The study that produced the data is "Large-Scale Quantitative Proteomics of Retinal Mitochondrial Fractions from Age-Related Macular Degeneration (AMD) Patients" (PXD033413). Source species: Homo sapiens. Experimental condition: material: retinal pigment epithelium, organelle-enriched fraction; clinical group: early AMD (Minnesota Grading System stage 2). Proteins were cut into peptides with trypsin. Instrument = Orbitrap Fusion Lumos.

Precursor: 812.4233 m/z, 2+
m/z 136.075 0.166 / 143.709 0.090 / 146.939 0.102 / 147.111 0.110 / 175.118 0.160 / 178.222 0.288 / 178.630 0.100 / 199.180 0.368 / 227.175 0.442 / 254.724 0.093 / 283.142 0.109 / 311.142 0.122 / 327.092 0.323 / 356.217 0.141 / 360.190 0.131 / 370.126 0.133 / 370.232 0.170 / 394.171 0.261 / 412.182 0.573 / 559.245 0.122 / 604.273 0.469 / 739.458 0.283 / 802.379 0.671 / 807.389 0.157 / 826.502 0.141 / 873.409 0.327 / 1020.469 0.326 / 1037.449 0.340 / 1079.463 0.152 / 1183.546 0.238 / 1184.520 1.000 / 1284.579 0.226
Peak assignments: 147.111 y1; 604.273 y5; 802.379 y7; 873.409 y8; 1020.469 y9; 1183.546 y10; 1284.579 y11; 227.175 b2; 199.180 a2; 394.171 int. TYF-18; 412.182 int. TYF; 136.075 imm. Y
Proposed peptide: IILTYFAPTPEAC(cam)K - almost certain, 99%
Formula: C76H118N16O21S | Mass error: -3.6 ppm | Matched intensity: 50% | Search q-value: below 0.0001 | Species: Homo sapiens | Observed mass: 1622.832 Da | Residues the ladder does not order: P8-T9, P10-C13